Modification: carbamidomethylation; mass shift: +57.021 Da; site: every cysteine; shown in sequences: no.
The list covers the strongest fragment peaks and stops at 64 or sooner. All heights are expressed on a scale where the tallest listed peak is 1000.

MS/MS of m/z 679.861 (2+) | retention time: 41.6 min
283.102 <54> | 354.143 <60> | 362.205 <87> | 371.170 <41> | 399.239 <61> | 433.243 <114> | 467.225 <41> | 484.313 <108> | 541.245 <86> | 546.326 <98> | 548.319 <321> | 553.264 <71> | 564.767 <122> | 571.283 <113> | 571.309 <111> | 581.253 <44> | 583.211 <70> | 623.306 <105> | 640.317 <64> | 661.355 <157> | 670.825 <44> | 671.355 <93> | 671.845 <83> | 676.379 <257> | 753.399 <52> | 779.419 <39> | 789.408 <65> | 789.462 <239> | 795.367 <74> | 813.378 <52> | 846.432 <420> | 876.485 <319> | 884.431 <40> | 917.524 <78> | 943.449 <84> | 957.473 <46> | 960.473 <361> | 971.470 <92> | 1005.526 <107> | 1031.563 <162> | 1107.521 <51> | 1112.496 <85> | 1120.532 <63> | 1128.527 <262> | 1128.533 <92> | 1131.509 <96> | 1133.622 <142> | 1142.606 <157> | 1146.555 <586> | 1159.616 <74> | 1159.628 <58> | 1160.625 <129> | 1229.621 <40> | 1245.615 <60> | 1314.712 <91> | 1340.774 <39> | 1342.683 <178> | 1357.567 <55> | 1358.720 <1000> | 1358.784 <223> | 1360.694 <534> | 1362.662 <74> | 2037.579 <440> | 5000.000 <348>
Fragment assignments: 362.205 = y3+; 433.243 = y4+; 546.326 = y5+; 661.355 = y6+; 789.408 = y7+; 846.432 = y8+; 960.473 = y9+; 1146.555 = y10+; 1245.615 = y11+; 623.306 = y11++; 399.239 = b3+; 813.378 = b7+; 943.449 = y9-NH3+; 1128.533 = y10-H2O+; 564.767 = y10-H2O++; 795.367 = b7-H2O+; 671.355 = precursor-NH3++
Best hit: IVWNGQDLATNK
Match confidence: almost certain, 99%
Chemical formula: C60H95N17O19
Matched intensity: 28%
Backbone bonds with an ion: 9 of 11
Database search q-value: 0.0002
Precursor neutral mass: 1357.707 Da
Order taken from the database: T10-K12
Another precursor seems to contribute: ASACSMLVCYAK (2+), giving 541.245 = y4+; 753.399 = y6+; 884.431 = y7+; 971.470 = y8+

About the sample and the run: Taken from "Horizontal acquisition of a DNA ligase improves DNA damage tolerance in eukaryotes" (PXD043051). This one is from Adineta vaga. Digestion: trypsin. Acquired on timsTOF Pro.